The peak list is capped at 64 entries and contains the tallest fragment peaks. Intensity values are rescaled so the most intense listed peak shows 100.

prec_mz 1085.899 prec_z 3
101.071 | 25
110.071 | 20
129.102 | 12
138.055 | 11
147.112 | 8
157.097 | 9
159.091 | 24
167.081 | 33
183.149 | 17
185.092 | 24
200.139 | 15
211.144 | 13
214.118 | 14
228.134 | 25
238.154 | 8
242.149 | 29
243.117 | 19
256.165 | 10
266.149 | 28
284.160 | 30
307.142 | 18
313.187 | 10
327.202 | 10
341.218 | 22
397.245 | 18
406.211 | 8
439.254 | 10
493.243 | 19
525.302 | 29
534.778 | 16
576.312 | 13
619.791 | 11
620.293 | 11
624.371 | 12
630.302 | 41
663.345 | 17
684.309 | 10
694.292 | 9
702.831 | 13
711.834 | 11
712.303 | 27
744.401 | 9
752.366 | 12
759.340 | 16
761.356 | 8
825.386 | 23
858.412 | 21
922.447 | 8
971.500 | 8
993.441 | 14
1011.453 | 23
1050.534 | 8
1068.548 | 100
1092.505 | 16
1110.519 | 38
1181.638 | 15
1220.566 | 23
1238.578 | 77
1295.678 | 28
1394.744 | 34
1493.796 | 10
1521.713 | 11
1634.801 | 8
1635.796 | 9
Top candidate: ETWTGHIGEVQPSVLQVVNLPIVEHSVC(+57.02)K, 0.99
Mods: carbamidomethylation on C28
Elemental formula: C145H231N39O44S
Monoisotopic mass: 3254.6758 Da
Protein: Prothrombin (F2, F7BFJ1)
Residues: 509-537
Ion assignments: 101.071 immonium Q, 110.071 immonium H, 129.102 y1-H2O, 147.112 y1, 157.097 internal PS-CO, 159.091 immonium W, 167.081 internal PS-H2O, 183.149 internal LP-CO, 185.092 internal PS, 200.139 internal VQ-CO, 211.144 internal LP, 214.118 internal VN, 228.134 internal VQ, 242.149 internal LQ, 266.149 internal PSV-H2O, 284.160 internal PSV, 307.142 y2, 313.187 internal VVN, 327.202 internal QVV, 341.218 internal VLQ, 397.245 internal PSVL, 406.211 y3, 439.254 internal PIVE, 493.243 y4, 525.302 internal PSVLQ, 534.778 y9++, 576.312 internal PIVEH, 619.791 b11++, 620.293 b11++ isotope, 624.371 internal PSVLQV, 630.302 y5, 663.345 internal PIVEHS, 684.309 a6, 694.292 b6-H2O, 702.831 b13-H2O++, 711.834 b13++, 712.303 b6, 752.366 b14-H2O++, 759.340 y6, 825.386 b7, 858.412 y7, 971.500 y8, 993.441 b9-H2O, 1011.453 b9, 1050.534 y9-H2O, 1068.548 y9, 1092.505 b10-H2O, 1110.519 b10, 1181.638 y10, 1220.566 b11-H2O, 1238.578 b11, 1295.678 y11, 1394.744 y12, 1634.801 b15, 1635.796 b15 isotope

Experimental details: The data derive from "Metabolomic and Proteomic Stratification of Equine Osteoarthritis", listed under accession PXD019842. Organism: Equus caballus. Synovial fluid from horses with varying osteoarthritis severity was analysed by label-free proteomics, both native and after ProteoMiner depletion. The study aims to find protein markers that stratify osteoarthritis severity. Experimental condition: material: synovial fluid; extract: ProteoMiner depleted. Proteolysis was carried out with trypsin. Instrument | Q Exactive.